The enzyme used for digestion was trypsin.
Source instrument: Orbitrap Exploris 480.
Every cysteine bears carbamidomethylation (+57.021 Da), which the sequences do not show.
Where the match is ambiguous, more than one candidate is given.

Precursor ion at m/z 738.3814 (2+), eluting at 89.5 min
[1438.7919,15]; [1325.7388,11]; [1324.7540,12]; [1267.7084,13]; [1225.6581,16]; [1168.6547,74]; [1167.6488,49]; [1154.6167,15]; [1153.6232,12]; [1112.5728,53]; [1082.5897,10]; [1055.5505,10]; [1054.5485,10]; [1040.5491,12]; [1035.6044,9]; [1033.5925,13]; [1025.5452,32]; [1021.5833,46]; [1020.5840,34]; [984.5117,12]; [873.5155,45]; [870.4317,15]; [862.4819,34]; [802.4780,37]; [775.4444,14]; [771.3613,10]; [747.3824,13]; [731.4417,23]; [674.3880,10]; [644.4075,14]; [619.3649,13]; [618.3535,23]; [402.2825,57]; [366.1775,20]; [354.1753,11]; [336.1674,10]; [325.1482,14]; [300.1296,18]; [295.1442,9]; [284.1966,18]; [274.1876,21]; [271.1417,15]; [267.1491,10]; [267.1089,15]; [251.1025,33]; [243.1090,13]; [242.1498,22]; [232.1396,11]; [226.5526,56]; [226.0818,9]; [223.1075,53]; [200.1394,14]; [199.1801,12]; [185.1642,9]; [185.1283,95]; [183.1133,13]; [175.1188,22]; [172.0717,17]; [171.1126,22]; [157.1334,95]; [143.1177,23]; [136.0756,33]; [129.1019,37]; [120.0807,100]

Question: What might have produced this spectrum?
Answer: SYLSYSMSVIIGR
Assignment confidence: very high, 99%

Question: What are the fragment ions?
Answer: [(175.1188, "y1"), (232.1396, "y2"), (644.4075, "y6"), (775.4444, "y7"), (862.4819, "y8"), (1025.5452, "y9"), (1112.5728, "y10"), (1225.6581, "y11"), (251.1025, "b2"), (223.1075, "a2"), (136.0756, "imm(Y)")]